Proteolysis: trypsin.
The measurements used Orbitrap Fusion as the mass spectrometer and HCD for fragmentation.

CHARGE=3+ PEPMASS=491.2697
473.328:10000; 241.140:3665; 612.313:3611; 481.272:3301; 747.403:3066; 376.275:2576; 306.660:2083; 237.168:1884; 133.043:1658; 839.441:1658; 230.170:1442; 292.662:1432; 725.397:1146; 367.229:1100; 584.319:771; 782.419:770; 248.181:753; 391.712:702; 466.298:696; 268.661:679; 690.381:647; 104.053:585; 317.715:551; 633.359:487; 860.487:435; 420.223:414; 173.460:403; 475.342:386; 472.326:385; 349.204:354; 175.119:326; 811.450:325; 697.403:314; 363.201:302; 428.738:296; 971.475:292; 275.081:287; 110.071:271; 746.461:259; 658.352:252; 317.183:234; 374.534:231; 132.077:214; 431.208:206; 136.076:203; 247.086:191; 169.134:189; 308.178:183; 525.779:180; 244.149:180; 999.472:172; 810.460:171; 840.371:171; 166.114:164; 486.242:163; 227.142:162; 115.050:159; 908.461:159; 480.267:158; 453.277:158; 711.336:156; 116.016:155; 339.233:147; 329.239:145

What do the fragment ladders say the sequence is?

A precursor at m/z 491.2697 with charge 3+ means a neutral mass of 1470.787 Da.

y series read C-terminus first; origin at water plus a proton (19.018):
y1 376.275: +357.257 = K(+229.16)
y2 473.328: +97.053 = P
y3 633.359: +160.031 = C(+57.02)
y4 690.381: +57.022 = G
y5 747.403: +57.022 = G
y6 860.487: +113.084 = L/I
The last y ion falls 611.31 short of MH+, which corresponds to a gap, left open

b fragments, read from the N-terminus, starting with one proton (1.007):
b1 367.229: +366.222 = H with the terminal +229.16
b2 481.272: +114.043 = N
b3 612.313: +131.041 = M
b4 725.397: +113.084 = L/I
b5 782.419: +57.022 = G
b6 839.441: +57.022 = G
b7 999.472: +160.031 = C(+57.02)
Subtract the last b ion from the whole peptide (MH+, less water): 454.31 = a gap, perhaps K(+229.16) + P

The peptide that matches is [TMT6plex]-HNMLGGC[Carbamidomethyl]PK[TMT6plex], with a calculated mass of 1470.784 Da. The steps do not tell L from I, so the letters chosen there are not shown by the ladders.

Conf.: secure
Fragment matches:
ion	m/z
y1	376.28
y2	473.33
y2^2	237.17
y3	633.36
y3^2	317.18
y4	690.38
y5	747.40
y6	860.49
b1	367.23
b2	481.27
b2^2	241.14
b3	612.31
b3^2	306.66
b4	725.40
b4^2	363.20
b5	782.42
b5^2	391.71
b6	839.44
b6^2	420.22
b7	999.47
a1	339.23
a2	453.28
a3	584.32
a4	697.40
a6	811.45
a7	971.48
GG internal	115.05
GGC[Carbamidomethyl] internal	275.08
immonium M	104.05
immonium H	110.07
immonium C(cam)	133.04
whole tag	230.17